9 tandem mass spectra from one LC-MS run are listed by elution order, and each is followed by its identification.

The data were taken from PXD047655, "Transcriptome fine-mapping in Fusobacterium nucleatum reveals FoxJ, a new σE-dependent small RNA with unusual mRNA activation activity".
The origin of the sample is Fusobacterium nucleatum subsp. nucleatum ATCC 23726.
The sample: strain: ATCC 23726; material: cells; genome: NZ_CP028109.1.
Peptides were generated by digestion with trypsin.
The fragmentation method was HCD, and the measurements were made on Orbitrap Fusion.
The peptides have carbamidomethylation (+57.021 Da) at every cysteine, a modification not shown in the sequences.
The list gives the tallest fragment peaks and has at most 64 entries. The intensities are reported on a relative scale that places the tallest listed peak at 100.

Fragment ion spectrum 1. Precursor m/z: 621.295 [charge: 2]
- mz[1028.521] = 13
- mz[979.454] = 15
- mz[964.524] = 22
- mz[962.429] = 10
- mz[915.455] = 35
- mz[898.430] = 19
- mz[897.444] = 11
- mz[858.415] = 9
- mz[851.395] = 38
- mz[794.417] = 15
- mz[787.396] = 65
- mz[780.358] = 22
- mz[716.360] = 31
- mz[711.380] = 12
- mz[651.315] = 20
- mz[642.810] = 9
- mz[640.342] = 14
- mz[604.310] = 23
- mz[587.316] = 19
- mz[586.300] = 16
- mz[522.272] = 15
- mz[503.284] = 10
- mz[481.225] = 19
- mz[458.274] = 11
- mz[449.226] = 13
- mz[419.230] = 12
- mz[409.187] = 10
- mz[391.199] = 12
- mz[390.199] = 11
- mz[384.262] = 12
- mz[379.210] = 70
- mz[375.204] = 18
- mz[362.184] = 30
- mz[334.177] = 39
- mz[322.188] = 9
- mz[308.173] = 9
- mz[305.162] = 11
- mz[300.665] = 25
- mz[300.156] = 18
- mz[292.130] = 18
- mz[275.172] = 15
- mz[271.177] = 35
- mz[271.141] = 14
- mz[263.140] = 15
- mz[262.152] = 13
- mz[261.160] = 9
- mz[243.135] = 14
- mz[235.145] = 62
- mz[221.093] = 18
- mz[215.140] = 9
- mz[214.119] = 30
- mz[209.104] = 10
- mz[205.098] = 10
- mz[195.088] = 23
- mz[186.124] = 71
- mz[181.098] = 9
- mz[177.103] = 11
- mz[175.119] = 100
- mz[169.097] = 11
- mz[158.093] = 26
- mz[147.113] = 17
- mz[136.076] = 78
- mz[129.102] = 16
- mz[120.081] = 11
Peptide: VYQAEELM[Oxidation]SR, probability 0.99
What each peak is: 175.119 -> y1 | 136.076 -> Y immonium | 787.396 -> y7-CH4SO | 235.145 -> a2 | 851.395 -> y7 | 915.455 -> y8-CH4SO | 716.360 -> y6-CH4SO | 158.093 -> y1-NH3 | 780.358 -> y6 | 651.315 -> y5 | 481.225 -> y8-H2O 2+ | 587.316 -> y5-CH4SO | 263.140 -> b2 | 979.454 -> y8 | 522.272 -> y4 | 262.152 -> y2 | 391.199 -> b3 | 458.274 -> y4-CH4SO | 409.187 -> y3 | 962.429 -> b8-H2O

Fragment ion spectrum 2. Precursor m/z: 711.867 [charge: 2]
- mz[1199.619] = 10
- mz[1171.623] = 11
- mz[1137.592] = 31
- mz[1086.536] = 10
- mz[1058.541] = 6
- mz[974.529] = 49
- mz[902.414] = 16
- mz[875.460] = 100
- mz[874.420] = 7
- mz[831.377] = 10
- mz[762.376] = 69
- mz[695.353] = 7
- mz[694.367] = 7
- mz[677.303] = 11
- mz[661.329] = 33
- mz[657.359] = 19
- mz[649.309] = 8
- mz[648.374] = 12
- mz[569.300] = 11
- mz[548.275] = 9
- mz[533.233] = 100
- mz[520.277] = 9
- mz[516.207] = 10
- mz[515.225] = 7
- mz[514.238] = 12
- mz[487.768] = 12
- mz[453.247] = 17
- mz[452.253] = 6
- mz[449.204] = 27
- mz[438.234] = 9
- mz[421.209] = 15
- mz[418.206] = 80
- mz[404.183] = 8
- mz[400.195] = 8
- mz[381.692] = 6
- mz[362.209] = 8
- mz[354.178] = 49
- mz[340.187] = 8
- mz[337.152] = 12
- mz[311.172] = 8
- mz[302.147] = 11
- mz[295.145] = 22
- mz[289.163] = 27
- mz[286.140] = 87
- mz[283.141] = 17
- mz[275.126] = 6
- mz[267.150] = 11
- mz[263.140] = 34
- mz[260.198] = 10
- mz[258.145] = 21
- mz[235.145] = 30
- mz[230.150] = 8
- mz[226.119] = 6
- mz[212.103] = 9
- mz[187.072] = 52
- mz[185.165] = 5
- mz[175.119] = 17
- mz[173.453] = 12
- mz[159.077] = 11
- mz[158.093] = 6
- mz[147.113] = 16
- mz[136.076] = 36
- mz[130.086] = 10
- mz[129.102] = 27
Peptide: GEVYVLTKDEGGR, probability 0.99
What each peak is: 533.233 -> y5 | 875.460 -> y8 | 286.140 -> b3 | 418.206 -> y4 | 762.376 -> y7 | 187.072 -> b2 | 974.529 -> y9 | 136.076 -> Y immonium | 263.140 -> int. VY | 661.329 -> y6 | 1137.592 -> y10 | 235.145 -> int. VY-CO | 289.163 -> y3 | 449.204 -> b4 | 258.145 -> a3 | 175.119 -> y1 | 421.209 -> a4 | 487.768 -> y9 2+ | 569.300 -> y10 2+ | 159.077 -> a2 | 516.207 -> y5-NH3 | 438.234 -> y8 2+ | 520.277 -> a5 | 548.275 -> b5 | 230.150 -> int. TK | 362.209 -> int. VYV | 400.195 -> y4-H2O | 515.225 -> y5-H2O | 381.692 -> y7 2+ | 158.093 -> y1-NH3

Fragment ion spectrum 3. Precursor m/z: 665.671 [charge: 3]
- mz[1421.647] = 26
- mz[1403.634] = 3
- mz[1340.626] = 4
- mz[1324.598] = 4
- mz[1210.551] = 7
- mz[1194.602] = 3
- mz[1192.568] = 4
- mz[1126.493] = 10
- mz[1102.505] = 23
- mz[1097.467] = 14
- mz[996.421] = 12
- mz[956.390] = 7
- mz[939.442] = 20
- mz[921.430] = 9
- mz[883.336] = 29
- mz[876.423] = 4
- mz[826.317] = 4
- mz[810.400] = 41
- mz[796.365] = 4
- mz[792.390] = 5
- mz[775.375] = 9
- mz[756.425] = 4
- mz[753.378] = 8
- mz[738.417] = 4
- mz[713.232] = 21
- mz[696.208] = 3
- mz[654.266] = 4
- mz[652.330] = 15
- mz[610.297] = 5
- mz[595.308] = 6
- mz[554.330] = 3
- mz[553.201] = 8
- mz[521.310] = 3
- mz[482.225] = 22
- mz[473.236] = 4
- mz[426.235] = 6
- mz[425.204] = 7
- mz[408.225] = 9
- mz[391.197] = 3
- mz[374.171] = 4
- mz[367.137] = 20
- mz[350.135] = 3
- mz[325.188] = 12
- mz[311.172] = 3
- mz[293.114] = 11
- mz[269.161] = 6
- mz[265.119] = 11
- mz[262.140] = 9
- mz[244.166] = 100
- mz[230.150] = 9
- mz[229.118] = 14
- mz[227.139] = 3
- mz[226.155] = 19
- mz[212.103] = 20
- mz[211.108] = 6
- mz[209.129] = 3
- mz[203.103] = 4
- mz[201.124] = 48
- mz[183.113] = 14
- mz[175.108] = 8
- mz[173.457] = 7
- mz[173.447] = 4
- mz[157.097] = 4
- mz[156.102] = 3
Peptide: TTKPNLTIGICGEHGGDPK, probability 0.99
What each peak is: 244.166 -> y2 | 810.400 -> b16-NH3 2+ | 367.137 -> int. HGGD | 226.155 -> y2-H2O | 325.188 -> int. PNL | 1126.493 -> y11 | 775.375 -> y15-H2O 2+ | 175.108 -> a2 | 753.378 -> b14-NH3 2+ | 956.390 -> y9 | 426.235 -> int. PNLT | 610.297 -> y6 | 876.423 -> b17 2+ | 473.236 -> y5 | 796.365 -> y8 | 203.103 -> b2 | 756.425 -> b7 | 738.417 -> b7-H2O | 1340.626 -> y13 | 157.097 -> b3-H2O 2+ | 227.139 -> y2-NH3

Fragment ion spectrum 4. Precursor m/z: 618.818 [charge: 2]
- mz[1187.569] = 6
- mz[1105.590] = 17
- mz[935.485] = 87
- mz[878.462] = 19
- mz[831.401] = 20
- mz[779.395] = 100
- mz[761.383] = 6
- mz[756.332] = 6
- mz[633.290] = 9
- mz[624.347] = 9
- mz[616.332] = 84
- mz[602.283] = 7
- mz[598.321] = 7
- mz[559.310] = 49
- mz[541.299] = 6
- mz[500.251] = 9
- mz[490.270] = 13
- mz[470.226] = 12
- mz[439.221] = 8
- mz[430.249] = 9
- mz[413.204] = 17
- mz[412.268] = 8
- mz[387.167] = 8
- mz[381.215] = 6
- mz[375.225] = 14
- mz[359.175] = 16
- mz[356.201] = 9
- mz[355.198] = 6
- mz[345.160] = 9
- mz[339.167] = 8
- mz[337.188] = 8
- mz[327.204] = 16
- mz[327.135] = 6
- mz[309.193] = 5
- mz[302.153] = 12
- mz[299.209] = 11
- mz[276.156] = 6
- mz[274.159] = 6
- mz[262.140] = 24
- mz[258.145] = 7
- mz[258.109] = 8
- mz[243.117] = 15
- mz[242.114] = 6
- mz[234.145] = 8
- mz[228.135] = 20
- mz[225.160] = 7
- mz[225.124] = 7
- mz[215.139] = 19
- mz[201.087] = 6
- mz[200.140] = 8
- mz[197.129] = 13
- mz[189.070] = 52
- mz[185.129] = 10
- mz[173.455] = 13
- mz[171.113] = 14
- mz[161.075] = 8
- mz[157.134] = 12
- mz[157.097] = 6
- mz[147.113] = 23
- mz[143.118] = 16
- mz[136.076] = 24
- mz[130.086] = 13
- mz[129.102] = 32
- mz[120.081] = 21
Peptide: MGIGVYGPSLDK, probability 0.99
What each peak is: 779.395 -> y7 | 935.485 -> y9 | 616.332 -> y6 | 189.070 -> b2 | 559.310 -> y5 | 129.102 -> y1-H2O | 262.140 -> y2 | 136.076 -> Y immonium | 147.113 -> y1 | 228.135 -> int. GIG | 878.462 -> y8 | 413.204 -> int. PSLD | 1105.590 -> y11 | 359.175 -> b4 | 143.118 -> int. GI-CO | 327.204 -> int. GIGV | 171.113 -> int. GI | 375.225 -> y3 | 130.086 -> y1-NH3 | 302.153 -> b3 | 161.075 -> a2 | 598.321 -> y6-H2O | 761.383 -> y7-H2O | 541.299 -> y5-H2O | 242.114 -> int. GPS | 274.159 -> a3 | 355.198 -> int. GPSL | 157.097 -> int. GV

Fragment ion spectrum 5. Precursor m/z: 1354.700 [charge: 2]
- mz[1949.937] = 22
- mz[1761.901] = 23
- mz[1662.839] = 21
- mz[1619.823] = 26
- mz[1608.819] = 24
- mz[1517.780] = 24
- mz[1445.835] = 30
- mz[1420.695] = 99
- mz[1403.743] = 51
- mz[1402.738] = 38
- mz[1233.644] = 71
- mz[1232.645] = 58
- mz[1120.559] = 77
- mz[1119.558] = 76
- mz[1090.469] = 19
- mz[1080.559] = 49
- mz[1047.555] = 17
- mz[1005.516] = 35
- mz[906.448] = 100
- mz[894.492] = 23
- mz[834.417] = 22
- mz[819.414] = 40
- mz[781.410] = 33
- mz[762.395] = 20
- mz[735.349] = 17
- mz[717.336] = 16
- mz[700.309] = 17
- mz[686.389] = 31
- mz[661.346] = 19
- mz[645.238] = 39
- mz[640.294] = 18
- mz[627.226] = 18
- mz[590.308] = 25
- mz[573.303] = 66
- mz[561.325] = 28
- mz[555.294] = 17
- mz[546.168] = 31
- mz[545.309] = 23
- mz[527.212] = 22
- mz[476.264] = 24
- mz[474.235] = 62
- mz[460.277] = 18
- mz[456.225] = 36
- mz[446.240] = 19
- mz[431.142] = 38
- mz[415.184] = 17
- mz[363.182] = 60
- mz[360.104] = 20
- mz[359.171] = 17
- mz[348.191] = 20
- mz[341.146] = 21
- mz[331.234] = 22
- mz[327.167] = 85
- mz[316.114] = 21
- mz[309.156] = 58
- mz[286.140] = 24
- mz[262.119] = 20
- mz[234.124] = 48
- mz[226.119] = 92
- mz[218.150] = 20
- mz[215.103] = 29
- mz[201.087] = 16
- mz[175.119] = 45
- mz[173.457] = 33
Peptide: NFPQTFVIVNKPGADGEIGYTELAK, probability 0.99
What each peak is: 1420.695 -> y14 | 226.119 -> int. PGA | 327.167 -> int. PQT | 573.303 -> int. PQTFV | 474.235 -> int. FPQT | 309.156 -> int. PQT-H2O | 1080.559 -> y10 | 234.124 -> a2 | 781.410 -> y7 | 686.389 -> int. PQTFVI | 561.325 -> y5 | 894.492 -> y8 | 1761.901 -> y17 | 527.212 -> int. PGADGE | 834.417 -> b7 | 331.234 -> y3 | 341.146 -> int. PGAD | 1662.839 -> y16 | 218.150 -> y2 | 348.191 -> int. TFV | 262.119 -> b2 | 460.277 -> y4 | 359.171 -> b3 | 415.184 -> int. DGEI | 735.349 -> b6 | 717.336 -> b6-H2O

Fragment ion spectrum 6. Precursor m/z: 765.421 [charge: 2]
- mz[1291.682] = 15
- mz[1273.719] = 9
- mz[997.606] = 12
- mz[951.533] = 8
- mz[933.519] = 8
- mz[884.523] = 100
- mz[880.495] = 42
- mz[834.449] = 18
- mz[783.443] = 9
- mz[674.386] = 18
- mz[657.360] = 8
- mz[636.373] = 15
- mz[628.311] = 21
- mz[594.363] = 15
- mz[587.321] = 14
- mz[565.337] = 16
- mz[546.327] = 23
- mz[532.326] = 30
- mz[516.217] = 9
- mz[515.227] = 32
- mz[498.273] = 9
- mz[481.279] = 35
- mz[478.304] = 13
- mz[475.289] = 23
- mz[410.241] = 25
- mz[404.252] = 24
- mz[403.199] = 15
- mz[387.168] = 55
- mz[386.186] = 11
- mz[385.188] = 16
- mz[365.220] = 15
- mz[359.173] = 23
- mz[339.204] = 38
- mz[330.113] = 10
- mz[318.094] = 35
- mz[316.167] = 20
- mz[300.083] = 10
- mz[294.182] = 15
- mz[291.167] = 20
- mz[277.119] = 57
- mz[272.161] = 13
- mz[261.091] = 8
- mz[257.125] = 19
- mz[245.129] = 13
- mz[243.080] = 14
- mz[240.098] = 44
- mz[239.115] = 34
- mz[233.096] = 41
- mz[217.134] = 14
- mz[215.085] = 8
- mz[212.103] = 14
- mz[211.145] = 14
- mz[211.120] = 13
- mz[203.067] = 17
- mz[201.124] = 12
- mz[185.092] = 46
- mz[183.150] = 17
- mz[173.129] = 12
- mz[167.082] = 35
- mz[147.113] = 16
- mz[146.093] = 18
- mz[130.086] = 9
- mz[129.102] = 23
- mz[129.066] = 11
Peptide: QQFEIPIQAALGSK, probability 0.99
What each peak is: 884.523 -> y9 | 387.168 -> b3-NH3 | 240.098 -> b2-NH3 | 339.204 -> int. PIQ | 481.279 -> int. PIQAA | 239.115 -> b2-H2O | 515.227 -> b4-H2O | 410.241 -> int. PIQA | 404.252 -> y4 | 546.327 -> y6 | 129.102 -> y1-H2O | 475.289 -> y5 | 628.311 -> b5-H2O | 291.167 -> y3 | 257.125 -> b2 | 674.386 -> y7 | 147.113 -> y1 | 594.363 -> int. PIQAAL | 997.606 -> y10 | 386.186 -> b3-H2O | 1273.719 -> y12 | 130.086 -> y1-NH3 | 657.360 -> y7-NH3
Probably mixed in: EMSDDAPFASLAFK (2+, m/z 764.86): 261.091 -> b2 | 294.182 -> y2 | 365.220 -> y3 | 478.304 -> y4 | 565.337 -> y5 | 636.373 -> y6 | 783.443 -> y7 | 880.495 -> y8 | 951.533 -> y9

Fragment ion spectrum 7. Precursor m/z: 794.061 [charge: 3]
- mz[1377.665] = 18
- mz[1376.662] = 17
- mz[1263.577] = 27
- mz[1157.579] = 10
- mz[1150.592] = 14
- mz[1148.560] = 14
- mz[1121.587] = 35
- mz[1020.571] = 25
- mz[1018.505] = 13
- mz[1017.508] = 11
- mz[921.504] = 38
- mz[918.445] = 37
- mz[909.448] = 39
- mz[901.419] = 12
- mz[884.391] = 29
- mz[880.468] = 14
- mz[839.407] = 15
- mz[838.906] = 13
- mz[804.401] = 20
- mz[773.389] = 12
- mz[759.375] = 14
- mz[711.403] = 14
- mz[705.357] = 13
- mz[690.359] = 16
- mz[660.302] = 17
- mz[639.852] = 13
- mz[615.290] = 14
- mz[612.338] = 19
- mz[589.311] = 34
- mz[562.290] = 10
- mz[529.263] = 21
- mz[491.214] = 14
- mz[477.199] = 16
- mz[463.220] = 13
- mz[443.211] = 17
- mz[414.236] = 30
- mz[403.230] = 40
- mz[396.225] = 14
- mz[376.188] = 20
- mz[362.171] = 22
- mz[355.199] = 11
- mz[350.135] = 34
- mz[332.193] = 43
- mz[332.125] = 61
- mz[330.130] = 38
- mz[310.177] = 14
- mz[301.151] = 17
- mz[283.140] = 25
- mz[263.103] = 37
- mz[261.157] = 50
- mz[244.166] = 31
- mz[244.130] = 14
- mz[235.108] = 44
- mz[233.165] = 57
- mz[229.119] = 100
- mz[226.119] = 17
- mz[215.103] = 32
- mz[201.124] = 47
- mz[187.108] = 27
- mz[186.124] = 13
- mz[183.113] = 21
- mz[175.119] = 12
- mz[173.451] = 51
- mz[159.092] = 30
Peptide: IDVDFINGKLDMTNNTWAANK, probability 0.99
What each peak is: 229.119 -> b2 | 261.157 -> y2 | 201.124 -> a2 | 332.193 -> y3 | 403.230 -> y4 | 330.130 -> int. DVD | 918.445 -> y8 | 589.311 -> y5 | 159.092 -> W immonium | 414.236 -> int. GKLD | 362.171 -> int. VDF | 804.401 -> y7 | 376.188 -> int. DFI | 443.211 -> b4 | 690.359 -> y6 | 477.199 -> int. DVDF | 839.407 -> y15 2+ | 244.130 -> y2-NH3 | 310.177 -> b3-H2O | 901.419 -> y8-NH3

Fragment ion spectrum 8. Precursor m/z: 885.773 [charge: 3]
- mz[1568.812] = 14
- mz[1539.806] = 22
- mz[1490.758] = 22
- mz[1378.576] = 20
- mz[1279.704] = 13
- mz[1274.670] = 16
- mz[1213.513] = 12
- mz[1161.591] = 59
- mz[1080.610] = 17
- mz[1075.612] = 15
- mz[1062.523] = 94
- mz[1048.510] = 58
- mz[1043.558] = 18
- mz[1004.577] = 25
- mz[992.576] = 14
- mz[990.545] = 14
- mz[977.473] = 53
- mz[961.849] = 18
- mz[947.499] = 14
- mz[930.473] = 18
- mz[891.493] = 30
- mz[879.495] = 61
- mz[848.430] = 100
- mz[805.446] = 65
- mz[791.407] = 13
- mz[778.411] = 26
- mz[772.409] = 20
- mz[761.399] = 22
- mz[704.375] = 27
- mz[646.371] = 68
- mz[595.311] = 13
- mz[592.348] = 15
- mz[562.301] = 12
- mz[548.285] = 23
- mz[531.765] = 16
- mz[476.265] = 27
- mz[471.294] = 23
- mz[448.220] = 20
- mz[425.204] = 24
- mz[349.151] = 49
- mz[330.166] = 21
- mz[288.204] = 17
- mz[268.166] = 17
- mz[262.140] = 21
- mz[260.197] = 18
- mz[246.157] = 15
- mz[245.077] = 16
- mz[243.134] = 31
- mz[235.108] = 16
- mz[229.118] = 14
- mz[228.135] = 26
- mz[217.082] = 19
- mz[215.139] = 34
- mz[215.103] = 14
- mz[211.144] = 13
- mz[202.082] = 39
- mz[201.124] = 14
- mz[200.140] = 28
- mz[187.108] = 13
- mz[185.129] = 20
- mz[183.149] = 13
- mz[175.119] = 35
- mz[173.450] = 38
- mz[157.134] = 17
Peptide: SNFVITCESLYADYLGTYQGIIK, probability 0.90
What each peak is: 805.446 -> y7-NH3 | 879.495 -> y8 | 349.151 -> b3 | 202.082 -> b2 | 448.220 -> b4 | 260.197 -> y2 | 992.576 -> y9

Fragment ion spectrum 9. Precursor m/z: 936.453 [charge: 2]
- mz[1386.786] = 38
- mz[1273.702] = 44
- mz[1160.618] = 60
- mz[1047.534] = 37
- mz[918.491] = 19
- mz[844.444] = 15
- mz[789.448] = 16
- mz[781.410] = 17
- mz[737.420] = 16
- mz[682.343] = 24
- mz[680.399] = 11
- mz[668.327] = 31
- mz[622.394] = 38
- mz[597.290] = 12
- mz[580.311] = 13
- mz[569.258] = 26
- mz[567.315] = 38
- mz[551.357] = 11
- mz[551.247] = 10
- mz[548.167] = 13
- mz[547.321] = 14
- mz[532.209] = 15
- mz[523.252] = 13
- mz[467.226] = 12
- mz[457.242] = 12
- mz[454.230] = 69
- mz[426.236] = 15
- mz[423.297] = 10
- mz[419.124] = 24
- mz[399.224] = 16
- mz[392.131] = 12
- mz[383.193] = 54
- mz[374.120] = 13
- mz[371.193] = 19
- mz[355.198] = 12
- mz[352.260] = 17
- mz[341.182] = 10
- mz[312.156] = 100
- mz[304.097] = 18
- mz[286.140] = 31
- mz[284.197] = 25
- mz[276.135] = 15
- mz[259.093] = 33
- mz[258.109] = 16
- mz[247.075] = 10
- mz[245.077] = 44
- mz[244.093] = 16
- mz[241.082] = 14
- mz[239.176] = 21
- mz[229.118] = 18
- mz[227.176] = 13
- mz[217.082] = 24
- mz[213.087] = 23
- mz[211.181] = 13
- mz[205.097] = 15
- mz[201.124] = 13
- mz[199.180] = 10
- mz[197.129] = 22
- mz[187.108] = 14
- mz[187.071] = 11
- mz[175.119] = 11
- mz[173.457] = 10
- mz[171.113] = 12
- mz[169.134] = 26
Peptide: DVPVDAAIIGIIDGMDEE, probability 0.90
What each peak is: 312.156 -> b3 | 259.093 -> y2-H2O | 668.327 -> b7 | 781.410 -> b8 | 187.108 -> a2 | 374.120 -> y3-H2O | 597.290 -> b6 | 392.131 -> y3